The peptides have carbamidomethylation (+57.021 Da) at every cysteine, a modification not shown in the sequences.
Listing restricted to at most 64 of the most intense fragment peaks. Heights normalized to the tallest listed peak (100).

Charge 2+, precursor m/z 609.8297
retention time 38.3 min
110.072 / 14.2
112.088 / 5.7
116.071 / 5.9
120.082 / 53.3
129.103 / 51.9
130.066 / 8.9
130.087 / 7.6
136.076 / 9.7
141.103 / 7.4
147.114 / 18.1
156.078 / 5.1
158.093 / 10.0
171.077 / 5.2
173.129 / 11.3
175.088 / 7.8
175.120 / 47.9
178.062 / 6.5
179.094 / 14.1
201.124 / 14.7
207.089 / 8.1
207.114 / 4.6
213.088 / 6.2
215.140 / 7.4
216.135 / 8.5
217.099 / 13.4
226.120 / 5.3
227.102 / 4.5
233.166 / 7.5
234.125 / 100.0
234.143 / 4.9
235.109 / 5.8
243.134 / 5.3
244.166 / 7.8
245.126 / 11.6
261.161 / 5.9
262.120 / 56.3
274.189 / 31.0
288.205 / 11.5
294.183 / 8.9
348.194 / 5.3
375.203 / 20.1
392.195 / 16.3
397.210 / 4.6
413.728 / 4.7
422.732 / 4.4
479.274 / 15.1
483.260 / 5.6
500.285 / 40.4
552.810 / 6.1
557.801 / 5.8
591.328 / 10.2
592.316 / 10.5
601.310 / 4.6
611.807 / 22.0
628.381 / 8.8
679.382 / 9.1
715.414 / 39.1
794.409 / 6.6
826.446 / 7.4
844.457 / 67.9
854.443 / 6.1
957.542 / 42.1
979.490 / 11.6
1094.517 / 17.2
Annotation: 112.09 -> imm R-NH3; 120.08 -> imm F; 158.09 -> y1-NH3; 175.12 -> y1; 215.14 -> internal-IE-CO; 216.14 -> internal-SK; 227.10 -> internal-PE; 233.17 -> internal-FI-CO; 234.13 -> a2; 243.13 -> internal-IE; 261.16 -> internal-FI; 262.12 -> b2; 274.19 -> y2; 375.20 -> b3; 413.73 -> y7-H2O^2; 422.73 -> y7^2; 479.27 -> y8^2; 483.26 -> y4-NH3; 500.29 -> y4; 552.81 -> y9^2; 628.38 -> y5; 715.41 -> y6; 826.45 -> y7-H2O; 844.46 -> y7; 957.54 -> y8
Top candidate: NFIESKPEVR, 99%
Share of listed intensity explained: 60% | Cleavages seen: 8 of 9 | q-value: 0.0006 | Taxon: Candida albicans | Observed mass: 1217.645 Da | Order taken from the database: P7-E8

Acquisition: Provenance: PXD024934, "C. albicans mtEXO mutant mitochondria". The biological source of the sample is Candida albicans. Experimental condition: material: isolated mitochondria; extract: FASP trypsin digest. The proteins had been digested by trypsin. The spectra come from LTQ Orbitrap Elite, and fragmentation was by HCD.